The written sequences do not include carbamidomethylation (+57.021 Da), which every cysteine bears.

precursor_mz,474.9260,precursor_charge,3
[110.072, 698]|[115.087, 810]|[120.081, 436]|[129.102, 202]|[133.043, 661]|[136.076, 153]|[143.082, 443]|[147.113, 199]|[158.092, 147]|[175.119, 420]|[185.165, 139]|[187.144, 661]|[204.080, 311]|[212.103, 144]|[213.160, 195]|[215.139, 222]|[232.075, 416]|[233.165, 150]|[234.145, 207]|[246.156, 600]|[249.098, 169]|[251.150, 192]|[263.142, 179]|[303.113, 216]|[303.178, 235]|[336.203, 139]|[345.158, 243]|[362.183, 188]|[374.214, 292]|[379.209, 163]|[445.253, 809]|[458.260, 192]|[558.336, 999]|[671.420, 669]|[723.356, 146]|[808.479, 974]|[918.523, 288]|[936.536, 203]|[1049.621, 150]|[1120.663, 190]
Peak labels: imm H (110.072) | a2+ (115.087) | imm C(cam) (133.043) | b2+ (143.082) | y1-NH3+ (158.092) | y1+ (175.119) | internal AC-CO (204.080) | internal AC (232.075) | internal HL (251.150) | b3+ (303.113) | y3+ (303.178) | internal CAL (345.158) | y4+ (374.214) | internal LQH (379.209) | y5+ (445.253) | y6+ (558.336) | y7+ (671.420) | y8+ (808.479) | y9+ (936.536) | y10+ (1049.621) | y11+ (1120.663)
Peptide matches:
1) AACALQHLLAAAGR, confident
Calculated mass: 1421.7562 Da; Explained intensity: 67%; Bond coverage: 11 of 13; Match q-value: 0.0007; Taxon: Spodoptera frugiperda; Precursor neutral mass: 1421.756 Da; Cleavage: one end was not made by the enzyme; Order taken from the database: A12-G13

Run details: The study's record names Spodoptera frugiperda and Trichoplusia ni. Enzyme: trypsin. Note that fragments of known charge are reported as if singly charged.